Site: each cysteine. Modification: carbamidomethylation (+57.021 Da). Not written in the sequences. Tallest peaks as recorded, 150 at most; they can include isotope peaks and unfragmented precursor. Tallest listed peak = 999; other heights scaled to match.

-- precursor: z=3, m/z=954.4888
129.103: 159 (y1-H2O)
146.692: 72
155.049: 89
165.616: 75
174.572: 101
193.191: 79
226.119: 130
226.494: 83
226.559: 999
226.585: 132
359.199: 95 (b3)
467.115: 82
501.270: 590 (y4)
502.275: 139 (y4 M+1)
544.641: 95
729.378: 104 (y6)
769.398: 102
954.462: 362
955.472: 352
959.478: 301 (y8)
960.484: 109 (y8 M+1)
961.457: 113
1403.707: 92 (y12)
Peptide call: TKEVVSVLEDGTTVTETITEEVPQEK [0.60]

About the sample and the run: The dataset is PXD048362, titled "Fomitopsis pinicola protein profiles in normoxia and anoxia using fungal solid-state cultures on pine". Sample species: Fomitopsis pinicola. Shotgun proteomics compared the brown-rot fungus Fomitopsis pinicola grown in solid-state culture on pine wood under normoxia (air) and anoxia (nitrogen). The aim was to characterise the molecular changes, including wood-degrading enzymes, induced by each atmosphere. Peptides were produced with trypsin as the protease. MS/MS acquired on Orbitrap Exploris 480.